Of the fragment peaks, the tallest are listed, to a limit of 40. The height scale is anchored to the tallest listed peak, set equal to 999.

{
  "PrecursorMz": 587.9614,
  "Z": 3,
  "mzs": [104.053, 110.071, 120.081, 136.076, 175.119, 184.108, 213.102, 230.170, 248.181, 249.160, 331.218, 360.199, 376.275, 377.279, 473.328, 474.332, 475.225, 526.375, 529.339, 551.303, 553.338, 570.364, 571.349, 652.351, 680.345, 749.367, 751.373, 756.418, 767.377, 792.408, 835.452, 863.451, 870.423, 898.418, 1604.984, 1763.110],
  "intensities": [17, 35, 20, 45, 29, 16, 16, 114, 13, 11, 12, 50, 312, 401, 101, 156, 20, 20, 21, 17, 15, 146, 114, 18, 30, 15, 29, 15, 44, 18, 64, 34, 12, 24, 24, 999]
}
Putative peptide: [TMT6plex]-TYGESMLYLDGQR, highly likely, 90%
Modifications: a TMT 6/10/11-plex tag on the N-terminus
Calculated monoisotopic mass: 1760.8606 Da
Precursor error: +1.0 ppm
Share of listed intensity explained: 16%
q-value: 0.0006
Protein's organism: Homo sapiens
Precursor neutral mass: 1760.862 Da
Ion assignments:
| m/z | ion |
|---|---|
| 175.119 | y1 |
| 360.199 | y3 |
| 475.225 | y4 |
| 751.373 | y6 |
| 331.218 | b1 |
| 551.303 | b3 |
| 680.345 | b4 |
| 767.377 | b5 |
| 898.418 | b6 |
| 749.367 | b5-H2O |
| 652.351 | a4 |
| 870.423 | a6 |
| 104.053 | Imm-M |
| 136.076 | Imm-Y |
| 230.170 | cleaved tag |

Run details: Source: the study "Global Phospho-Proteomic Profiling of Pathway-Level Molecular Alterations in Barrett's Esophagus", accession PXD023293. This one is from Homo sapiens. Sample conditions: material: esophageal biopsy; multiplexed: Barrett's esophagus, paired adjacent normal and non-Barrett's control biopsies. For digestion, trypsin was used. Tandem mass spectra were obtained on Q Exactive HF-X. Note that fragments of known charge are reported as if singly charged.